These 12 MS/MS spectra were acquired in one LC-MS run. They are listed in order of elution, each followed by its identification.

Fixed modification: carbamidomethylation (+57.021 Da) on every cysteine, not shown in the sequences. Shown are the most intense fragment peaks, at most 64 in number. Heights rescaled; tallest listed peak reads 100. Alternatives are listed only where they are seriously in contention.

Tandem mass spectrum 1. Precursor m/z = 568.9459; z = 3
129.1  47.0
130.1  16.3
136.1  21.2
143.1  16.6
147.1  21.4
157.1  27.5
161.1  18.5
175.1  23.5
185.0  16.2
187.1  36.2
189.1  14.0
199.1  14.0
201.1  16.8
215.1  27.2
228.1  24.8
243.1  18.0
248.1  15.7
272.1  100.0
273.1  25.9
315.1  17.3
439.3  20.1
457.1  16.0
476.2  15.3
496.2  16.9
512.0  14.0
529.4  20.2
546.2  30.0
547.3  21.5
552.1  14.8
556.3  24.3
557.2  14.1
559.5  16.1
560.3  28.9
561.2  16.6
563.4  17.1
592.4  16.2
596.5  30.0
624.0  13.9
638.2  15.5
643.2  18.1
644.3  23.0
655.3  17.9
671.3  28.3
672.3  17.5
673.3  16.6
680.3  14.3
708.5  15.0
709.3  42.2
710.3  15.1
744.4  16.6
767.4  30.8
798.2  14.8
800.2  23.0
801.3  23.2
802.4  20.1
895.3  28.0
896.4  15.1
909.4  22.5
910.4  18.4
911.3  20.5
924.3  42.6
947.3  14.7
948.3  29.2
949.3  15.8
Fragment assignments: y1 147.1, y2 248.1, y7 798.2, y8 911.3, b2 189.1, y1-H2O 129.1, b3-H2O 228.1, a2 161.1, y10^2 or y5-H2O 556.3, Imm-Y 136.1
Ranking:
#1 TSGNYATVISHNPDTK (confidence 99%)
Error: +2.6 ppm | Backbone bonds with an ion: 5 of 15 | Observed mass: 1703.816 Da

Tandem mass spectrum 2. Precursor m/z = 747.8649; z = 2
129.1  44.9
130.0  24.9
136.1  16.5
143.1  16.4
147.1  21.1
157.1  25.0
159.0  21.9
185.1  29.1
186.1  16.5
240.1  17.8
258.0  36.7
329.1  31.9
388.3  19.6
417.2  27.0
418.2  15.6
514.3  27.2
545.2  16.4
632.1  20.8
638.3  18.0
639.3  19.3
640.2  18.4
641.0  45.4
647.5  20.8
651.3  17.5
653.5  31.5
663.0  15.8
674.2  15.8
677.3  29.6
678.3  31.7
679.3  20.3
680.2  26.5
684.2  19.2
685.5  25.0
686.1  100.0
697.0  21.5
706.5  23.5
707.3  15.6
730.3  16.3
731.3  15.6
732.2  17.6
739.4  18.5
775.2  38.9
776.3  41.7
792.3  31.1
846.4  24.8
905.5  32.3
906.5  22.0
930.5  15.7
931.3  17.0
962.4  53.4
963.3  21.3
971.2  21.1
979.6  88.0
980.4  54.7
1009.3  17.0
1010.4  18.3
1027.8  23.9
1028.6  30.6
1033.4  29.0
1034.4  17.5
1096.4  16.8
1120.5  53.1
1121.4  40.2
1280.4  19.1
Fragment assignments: y3 329.1, y5 514.3, y6 677.3, y7 792.3, y8 905.5, y9 962.4, y10 1033.4, y11 1120.5, y1-H2O 157.1, b3-H2O 258.0, Imm-Y 136.1, y8 13C 906.5, y10 13C 1034.4, y11 13C 1121.4
Ranking:
#1 STSVSAGIDYGQPGR (confidence 99%)
Error: +2.8 ppm | Backbone bonds with an ion: 8 of 14 | Observed mass: 1493.715 Da

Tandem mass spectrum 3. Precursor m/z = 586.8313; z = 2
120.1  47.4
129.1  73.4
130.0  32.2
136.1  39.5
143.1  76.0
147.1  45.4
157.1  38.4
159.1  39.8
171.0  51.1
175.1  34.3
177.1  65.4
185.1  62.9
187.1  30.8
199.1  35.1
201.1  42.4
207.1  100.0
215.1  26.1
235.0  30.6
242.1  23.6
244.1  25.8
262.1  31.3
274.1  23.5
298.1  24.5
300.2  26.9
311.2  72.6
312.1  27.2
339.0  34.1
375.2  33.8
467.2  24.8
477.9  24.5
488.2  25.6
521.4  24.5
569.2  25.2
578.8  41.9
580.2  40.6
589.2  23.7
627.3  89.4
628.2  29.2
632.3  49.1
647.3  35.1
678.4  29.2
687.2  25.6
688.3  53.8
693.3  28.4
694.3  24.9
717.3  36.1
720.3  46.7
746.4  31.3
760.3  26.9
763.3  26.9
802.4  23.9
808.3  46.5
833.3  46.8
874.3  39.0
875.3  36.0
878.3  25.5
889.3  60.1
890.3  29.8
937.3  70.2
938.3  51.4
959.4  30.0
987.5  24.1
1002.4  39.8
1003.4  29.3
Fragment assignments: y1 147.1, y6 687.2, y7 802.4, y8 889.3, y9 1002.4, b2 171.0, y1-H2O 129.1, a2 143.1, y8 13C 890.3, y9 13C 1003.4
Ranking:
#1 VALSDNAIIEK (confidence 85%)
Error: +2.7 ppm | Backbone bonds with an ion: 5 of 10 | Observed mass: 1171.648 Da

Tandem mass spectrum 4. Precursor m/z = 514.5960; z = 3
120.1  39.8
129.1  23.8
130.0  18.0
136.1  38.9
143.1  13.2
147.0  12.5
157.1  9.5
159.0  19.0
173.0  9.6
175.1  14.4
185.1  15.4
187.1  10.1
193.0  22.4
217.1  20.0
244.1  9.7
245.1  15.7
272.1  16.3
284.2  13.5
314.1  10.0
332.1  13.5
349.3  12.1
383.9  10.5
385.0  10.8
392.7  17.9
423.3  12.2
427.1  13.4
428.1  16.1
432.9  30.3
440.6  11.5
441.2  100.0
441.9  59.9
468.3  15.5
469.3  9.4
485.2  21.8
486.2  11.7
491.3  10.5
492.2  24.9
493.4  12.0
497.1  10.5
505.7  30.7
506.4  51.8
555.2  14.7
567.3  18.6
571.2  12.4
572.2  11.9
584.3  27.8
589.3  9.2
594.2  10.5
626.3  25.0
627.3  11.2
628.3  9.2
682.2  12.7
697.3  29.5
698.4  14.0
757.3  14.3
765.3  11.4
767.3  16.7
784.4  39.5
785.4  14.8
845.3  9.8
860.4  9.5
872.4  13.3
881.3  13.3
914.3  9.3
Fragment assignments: y1 147.0, y4 441.9, y5 555.2, y6 626.3, y7 697.3, y7^2 349.3, y8 860.4, b8 682.2, b9 845.3, b9^2 423.3, b13^2 594.2, y2 or b3 284.2, Imm-Y 136.1, y6 13C 627.3
Ranking:
#1 APDGNGGLYAALSAHK (confidence 90%)
Error: +1.8 ppm | Backbone bonds with an ion: 7 of 15 | Observed mass: 1540.766 Da

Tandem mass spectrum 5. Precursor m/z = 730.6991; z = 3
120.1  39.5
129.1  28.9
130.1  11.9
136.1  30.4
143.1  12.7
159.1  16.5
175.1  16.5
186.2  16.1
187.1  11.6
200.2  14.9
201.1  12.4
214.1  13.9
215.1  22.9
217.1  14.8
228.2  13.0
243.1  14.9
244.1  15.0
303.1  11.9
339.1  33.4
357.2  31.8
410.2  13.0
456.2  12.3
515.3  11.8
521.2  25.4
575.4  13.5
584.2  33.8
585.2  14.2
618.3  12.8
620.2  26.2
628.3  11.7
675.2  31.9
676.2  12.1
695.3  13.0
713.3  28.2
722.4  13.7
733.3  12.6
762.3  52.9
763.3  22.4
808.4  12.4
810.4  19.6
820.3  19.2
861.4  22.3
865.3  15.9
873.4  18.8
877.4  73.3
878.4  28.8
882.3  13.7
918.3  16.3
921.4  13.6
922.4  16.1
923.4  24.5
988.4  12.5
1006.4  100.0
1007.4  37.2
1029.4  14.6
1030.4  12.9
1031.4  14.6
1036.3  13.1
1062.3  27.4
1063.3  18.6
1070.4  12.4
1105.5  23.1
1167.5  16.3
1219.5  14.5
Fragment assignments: y1 175.1, y3 303.1, y6 618.3, y7 675.2, y8 762.3, y9 861.4, y10 918.3, y12 1062.3, b8 882.3, b9 1029.4, b3-NH3 339.1, b8-NH3 865.3, b11-H2O^2 584.2, a2 200.2, b2 or y2-H2O 228.2, Imm-F 120.1, y7 13C 676.2, y8 13C 763.3, y12 13C 1063.3
Ranking:
#1 NLQENGILFVGSGVSGGEEGAR (confidence 99%)
Error: +1.9 ppm | Backbone bonds with an ion: 10 of 21 | Observed mass: 2189.075 Da

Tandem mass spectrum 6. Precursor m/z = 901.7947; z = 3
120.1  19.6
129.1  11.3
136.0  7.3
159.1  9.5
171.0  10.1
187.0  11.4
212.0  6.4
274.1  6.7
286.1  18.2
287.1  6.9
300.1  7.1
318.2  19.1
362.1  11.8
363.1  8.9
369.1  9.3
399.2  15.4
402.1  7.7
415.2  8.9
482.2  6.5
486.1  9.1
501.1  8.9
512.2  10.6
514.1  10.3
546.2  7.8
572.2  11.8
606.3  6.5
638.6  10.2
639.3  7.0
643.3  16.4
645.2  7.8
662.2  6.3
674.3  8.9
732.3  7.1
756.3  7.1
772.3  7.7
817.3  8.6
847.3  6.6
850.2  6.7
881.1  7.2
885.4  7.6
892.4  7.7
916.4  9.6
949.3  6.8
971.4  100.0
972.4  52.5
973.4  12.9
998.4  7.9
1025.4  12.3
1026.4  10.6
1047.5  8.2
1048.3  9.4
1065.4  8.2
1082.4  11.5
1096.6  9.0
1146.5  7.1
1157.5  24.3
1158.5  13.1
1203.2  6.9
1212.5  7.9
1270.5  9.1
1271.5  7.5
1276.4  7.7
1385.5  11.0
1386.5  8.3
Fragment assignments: y6 662.2, y8 847.3, y10 1065.4, y12 1276.4, y12^2 638.6, y15^2 817.3, y16^2 881.1, y20^2 1096.6, b2 187.0, b3 286.1, b4 399.2, b5 512.2, y1-H2O 129.1, y6-NH3 645.2, a2 159.1, y10-NH3 or b20-H2O^2 1048.3, Imm-F 120.1
Ranking:
#1 DAVLLVFANKQDLPNAM(+15.99)NAAEVTDK (confidence 99%)
Error: +1.4 ppm | Backbone bonds with an ion: 10 of 24 | Observed mass: 2702.362 Da

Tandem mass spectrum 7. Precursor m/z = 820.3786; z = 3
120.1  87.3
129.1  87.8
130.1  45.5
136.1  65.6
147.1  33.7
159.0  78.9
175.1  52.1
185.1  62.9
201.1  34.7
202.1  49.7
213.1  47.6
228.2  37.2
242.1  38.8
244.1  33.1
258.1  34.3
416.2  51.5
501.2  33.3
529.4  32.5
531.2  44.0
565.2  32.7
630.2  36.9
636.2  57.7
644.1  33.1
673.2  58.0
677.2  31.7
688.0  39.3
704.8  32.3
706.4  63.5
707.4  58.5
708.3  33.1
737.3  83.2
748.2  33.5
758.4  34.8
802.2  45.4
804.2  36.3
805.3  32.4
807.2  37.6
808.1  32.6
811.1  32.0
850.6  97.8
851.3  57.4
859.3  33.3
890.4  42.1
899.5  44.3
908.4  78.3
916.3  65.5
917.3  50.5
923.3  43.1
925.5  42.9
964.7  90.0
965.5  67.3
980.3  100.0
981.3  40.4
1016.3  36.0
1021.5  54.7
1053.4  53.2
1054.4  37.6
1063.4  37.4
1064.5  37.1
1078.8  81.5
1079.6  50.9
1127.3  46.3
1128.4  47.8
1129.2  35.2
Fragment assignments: y1 175.1, y4 565.2, y5 636.2, y6 737.3, y7 923.3, y8 980.3, y9 1127.3, y15^2 908.4, b2 213.1, b7 804.2, b9 1016.3, a2 185.1, Imm-F 120.1, Imm-W 159.0, y8 13C 981.3
Ranking:
#1 LVSSPCCIVTSQFGWTANM(+15.99)ER (confidence 99%)
Error: +2.5 ppm | Backbone bonds with an ion: 11 of 20 | Observed mass: 2458.114 Da

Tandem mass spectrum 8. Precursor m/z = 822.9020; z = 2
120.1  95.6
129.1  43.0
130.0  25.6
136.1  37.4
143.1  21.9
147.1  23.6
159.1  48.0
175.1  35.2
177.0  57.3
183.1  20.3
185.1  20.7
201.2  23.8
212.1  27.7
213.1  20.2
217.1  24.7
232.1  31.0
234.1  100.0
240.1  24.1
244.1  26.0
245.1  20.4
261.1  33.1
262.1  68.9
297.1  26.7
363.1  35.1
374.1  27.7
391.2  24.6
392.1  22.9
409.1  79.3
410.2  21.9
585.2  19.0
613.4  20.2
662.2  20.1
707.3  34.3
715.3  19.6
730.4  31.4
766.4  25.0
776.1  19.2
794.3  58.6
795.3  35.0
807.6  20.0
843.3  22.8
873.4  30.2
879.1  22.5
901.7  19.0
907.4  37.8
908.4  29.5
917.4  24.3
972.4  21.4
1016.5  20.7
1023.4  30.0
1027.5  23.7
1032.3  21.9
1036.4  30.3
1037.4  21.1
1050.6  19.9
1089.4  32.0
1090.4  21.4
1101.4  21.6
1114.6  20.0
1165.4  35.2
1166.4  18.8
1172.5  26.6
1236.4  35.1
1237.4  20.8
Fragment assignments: y1 147.1, y2 261.1, y3 374.1, y6 707.3, y7 794.3, y8 907.4, y9 1036.4, y10 1165.4, y11 1236.4, b2 262.1, b3 409.1, b10 1172.5, b3-H2O 391.2, a2 234.1, b2-H2O or y2-NH3 244.1, Imm-F 120.1, b3 13C 410.2, y7 13C 795.3, y9 13C 1037.4, y10 13C 1166.4, y11 13C 1237.4
Ranking:
#1 NFFAEEISSM(+15.99)VLNK (confidence 99%)
Error: +1.8 ppm | Backbone bonds with an ion: 11 of 13 | Observed mass: 1643.789 Da

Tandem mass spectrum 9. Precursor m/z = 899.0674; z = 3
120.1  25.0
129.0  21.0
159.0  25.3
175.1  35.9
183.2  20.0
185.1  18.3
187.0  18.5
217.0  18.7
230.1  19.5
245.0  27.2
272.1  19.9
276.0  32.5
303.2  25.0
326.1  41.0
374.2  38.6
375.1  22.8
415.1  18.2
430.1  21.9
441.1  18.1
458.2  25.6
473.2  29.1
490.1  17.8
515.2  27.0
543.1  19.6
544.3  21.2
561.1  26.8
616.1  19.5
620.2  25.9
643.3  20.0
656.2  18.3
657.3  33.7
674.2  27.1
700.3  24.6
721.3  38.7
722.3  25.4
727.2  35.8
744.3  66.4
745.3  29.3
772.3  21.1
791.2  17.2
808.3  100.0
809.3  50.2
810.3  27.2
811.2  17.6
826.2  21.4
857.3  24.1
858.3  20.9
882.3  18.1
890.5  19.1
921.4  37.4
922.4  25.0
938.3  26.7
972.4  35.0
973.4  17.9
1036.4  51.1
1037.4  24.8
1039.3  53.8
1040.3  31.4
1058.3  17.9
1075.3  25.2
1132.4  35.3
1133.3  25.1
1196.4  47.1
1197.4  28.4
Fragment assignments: y1 175.1, y2 303.2, y3 374.2, y4 473.2, y5 620.2, y6 721.3, y7 808.3, y8 921.4, y9 1036.4, y10 1196.4, y21^2 1132.4, b2 245.0, b5 490.1, b6 561.1, b7 674.2, b11 1075.3, b13^2 643.3, b4-H2O 415.1, b6-H2O 543.1, b7-H2O 656.2, a2 217.0, y7 13C 809.3, y8 13C 922.4, y9 13C 1037.4, y10 13C 1197.4
Ranking:
#1 DESTGALGDNDPIDVCDISTM(+15.99)VAQR (confidence 99%)
Error: +2.0 ppm | Backbone bonds with an ion: 17 of 24 | Observed mass: 2694.180 Da

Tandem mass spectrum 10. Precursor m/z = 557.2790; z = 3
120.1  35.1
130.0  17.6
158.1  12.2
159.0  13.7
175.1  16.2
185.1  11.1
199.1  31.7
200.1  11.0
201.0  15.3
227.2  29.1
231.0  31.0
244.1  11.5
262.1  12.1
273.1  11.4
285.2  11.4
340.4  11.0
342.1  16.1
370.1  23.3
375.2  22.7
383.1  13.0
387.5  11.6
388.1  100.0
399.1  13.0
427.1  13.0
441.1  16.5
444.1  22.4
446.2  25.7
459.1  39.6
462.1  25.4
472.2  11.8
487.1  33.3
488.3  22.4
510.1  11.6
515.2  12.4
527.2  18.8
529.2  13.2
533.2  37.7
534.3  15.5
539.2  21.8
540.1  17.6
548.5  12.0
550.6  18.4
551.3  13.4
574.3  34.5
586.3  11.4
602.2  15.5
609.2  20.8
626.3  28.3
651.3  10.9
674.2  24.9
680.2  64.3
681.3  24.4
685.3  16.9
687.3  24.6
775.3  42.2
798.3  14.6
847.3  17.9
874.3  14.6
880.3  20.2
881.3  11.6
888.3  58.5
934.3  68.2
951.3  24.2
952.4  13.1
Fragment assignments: y1 175.1, y3 462.1, y4 533.2, y5 680.2, y7 880.3, y8 951.3, y11^2 626.3, b2 231.0, y1-NH3 158.1, y3-H2O 444.1, y4-H2O 515.2, y6-H2O 775.3, prec-H2O^3 551.3, Imm-F 120.1, Imm-W 159.0, y4 13C 534.3, y5 13C 681.3, y7 13C 881.3, y8 13C 952.4
Ranking:
#1 ETSTNSVASIFAWTR (confidence 99%)
Error: +2.6 ppm | Backbone bonds with an ion: 8 of 14 | Observed mass: 1668.815 Da

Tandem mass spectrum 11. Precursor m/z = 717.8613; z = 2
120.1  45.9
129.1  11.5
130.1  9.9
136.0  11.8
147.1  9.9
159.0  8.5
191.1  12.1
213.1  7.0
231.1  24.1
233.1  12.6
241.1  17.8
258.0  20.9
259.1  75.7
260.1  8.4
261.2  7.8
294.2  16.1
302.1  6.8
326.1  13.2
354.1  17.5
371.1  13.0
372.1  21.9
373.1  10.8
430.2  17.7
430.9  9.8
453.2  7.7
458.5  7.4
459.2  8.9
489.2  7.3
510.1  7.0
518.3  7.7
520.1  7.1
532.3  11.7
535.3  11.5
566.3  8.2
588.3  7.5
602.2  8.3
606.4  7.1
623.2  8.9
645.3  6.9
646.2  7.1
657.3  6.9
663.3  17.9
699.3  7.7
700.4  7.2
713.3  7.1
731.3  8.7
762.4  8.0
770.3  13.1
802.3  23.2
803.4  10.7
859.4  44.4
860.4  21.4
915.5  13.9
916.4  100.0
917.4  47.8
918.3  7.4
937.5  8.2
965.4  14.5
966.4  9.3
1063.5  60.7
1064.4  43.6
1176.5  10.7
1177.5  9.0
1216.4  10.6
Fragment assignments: y1 147.1, y4 489.2, y5 602.2, y6 731.3, y7 802.3, y8 915.5, y8^2 458.5, y11 1216.4, b5 520.1, y1-H2O 129.1, y6-H2O 713.3, a2 191.1, Imm-F 120.1, y7 13C 803.4
Ranking:
#1 AFDDAIAELDNLK (confidence 90%)
Error: +2.9 ppm | Backbone bonds with an ion: 7 of 12 | Observed mass: 1433.708 Da

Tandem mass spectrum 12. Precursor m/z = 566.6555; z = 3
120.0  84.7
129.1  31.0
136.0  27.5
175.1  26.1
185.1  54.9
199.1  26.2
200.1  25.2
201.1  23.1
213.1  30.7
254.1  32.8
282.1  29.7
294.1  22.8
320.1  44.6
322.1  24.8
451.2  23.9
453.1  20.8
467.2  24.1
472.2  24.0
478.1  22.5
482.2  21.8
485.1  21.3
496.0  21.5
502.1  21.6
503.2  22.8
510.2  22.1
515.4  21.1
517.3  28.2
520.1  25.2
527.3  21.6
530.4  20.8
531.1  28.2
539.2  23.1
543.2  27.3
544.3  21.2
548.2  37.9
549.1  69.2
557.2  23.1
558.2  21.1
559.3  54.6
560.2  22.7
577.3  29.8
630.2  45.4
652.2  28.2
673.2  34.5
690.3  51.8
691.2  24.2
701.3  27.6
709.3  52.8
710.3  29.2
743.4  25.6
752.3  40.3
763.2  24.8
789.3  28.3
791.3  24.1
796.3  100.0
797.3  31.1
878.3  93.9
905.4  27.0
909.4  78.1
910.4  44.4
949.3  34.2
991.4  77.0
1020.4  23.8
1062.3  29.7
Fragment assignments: y2 294.1, y6 652.2, y7 709.3, y8 796.3, y9 909.4, y14^2 743.4, b2 213.1, b5 577.3, b6 690.3, b7 789.3, y1-H2O 129.1, b5-H2O 559.3, b6-NH3 673.2, b11-H2O^2 543.2, a2 185.1, Imm-F 120.0, Imm-Y 136.0, b6 13C 691.2, y7 13C 710.3, y8 13C 797.3, y9 13C 910.4
Ranking:
#1 VLYSNIVLSGGSTLFK (confidence 99%)
Error: +2.8 ppm | Backbone bonds with an ion: 8 of 15 | Observed mass: 1696.945 Da

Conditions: The sample comes from Exaiptasia diaphana. Recorded for this sample: material: host tissue fraction (symbionts removed). Peptides were produced with trypsin as the protease. MS2 spectra: HCD, acquired on Orbitrap Fusion Lumos. Expect fragment mass errors of up to 0.5 m/z.